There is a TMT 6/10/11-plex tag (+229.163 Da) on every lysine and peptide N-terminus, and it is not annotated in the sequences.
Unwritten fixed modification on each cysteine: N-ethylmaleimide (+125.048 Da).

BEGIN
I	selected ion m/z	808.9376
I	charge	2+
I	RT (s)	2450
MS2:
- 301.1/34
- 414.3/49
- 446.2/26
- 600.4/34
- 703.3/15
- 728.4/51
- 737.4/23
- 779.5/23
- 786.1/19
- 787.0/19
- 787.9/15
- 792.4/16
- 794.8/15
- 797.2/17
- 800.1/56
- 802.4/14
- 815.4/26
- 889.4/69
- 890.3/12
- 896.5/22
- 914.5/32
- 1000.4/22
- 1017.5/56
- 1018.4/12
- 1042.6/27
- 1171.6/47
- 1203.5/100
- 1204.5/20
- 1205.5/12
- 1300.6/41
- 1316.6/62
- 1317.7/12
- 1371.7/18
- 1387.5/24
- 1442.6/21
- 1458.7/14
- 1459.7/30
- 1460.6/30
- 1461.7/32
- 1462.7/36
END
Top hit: ALWQSVQEEAAR
ID confidence: 99%
Molecular formula: C68[13C]4H114N19[15N]O22 | Calculated monoisotopic mass: 1615.8521 Da | Matched intensity: 73% | Cleavages seen: 11 of 11 | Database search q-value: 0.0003 | Protein match: 4-hydroxyphenylpyruvate dioxygenase-like protein (Hpdl, Q8K248) | Observed mass: 1615.861 Da
Ion assignments: 446.2 (y4+), 703.3 (y6+), 802.4 (y7+), 889.4 (y8+), 1017.5 (y9+), 1203.5 (y10+), 1316.6 (y11+), 301.1 (b1+), 414.3 (b2+), 600.4 (b3+), 728.4 (b4+), 815.4 (b5+), 914.5 (b6+), 1042.6 (b7+), 1171.6 (b8+), 1300.6 (b9+), 1371.7 (b10+), 1442.6 (b11+), 1000.4 (y9-NH3+), 896.5 (b6-H2O+), 800.1 (p-H2O++), 890.3 (y8+ 13C), 1018.4 (y9+ 13C), 1204.5 (y10+ 13C), 1317.7 (y11+ 13C)

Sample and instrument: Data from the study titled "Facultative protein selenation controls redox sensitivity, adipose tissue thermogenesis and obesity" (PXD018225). Sample origin: Mus musculus. The protease here was trypsin. Recorded with CID fragmentation (instrument: LTQ Orbitrap Velos). Expect fragment mass errors of up to 0.5 m/z.